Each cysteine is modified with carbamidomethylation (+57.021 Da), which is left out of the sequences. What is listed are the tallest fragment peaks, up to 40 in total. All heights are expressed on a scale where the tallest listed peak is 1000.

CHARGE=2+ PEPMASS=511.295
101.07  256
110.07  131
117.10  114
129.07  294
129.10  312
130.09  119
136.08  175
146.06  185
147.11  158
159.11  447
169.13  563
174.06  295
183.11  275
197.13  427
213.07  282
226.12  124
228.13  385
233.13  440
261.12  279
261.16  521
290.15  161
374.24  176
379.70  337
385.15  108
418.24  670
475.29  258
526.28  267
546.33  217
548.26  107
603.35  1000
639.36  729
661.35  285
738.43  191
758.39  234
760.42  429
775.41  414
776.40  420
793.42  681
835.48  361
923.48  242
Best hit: SVPVIGGHAGK
Estimated confidence: 0.99
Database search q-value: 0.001
Neutral mass: 1020.575 Da
Cleavage: one end was not made by the enzyme
Order taken from the database: S1-V2, G6-G10
Identified fragments: Imm-H at 110.07; y1-H2O at 129.10; y1-NH3 at 130.09; y1 at 147.11; a2 at 159.11; int. IGG at 228.13; y9 2+ at 418.24; y6 at 526.28; y7 at 639.36; y8 at 738.43; y9 at 835.48

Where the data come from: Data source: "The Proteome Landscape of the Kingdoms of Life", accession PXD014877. The sample: organism: Gallus gallus; fraction: high-pH fraction 7. Digestion was done with trypsin. Fragmentation was carried out by HCD, with Q Exactive as the instrument.